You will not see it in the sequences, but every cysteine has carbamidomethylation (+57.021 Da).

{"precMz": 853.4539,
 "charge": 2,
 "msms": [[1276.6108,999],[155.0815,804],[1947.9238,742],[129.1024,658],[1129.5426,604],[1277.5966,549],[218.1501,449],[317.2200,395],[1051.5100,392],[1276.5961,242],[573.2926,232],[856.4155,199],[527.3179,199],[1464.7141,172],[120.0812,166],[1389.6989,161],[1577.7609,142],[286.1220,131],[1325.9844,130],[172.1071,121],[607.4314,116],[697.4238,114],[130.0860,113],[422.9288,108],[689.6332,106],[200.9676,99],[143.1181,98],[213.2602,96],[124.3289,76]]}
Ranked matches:
#1 KLGLDSAEDAEFIVAK, 0.90
Modifications: none | Calculated monoisotopic mass: 1704.8934 Da | Intensity explained: 53% | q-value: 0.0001 | Observed mass: 1704.893 Da
Marked peaks: 120.0812 is imm. F, 129.1024 is y1-H2O, 130.0860 is y1-NH3, 218.1501 is y2, 317.2200 is y3, 527.3179 is b5, 1129.5426 is b11, 1276.6108 is b12, 1277.5966 is y12-NH3, 1389.6989 is b13, 1464.7141 is y14

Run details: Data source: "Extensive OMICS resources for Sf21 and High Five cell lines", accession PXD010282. Species listed for the study: Spodoptera frugiperda and Trichoplusia ni. Recorded for this sample: strain: High Five; material: cells; extract: tryptic peptides, high pH reversed-phase prefractionated; method: MaxQuant Andromeda peak list, HCD FTMS. Proteolysis was carried out with trypsin. The software merged each recognised isotope cluster into one peak at charge 1.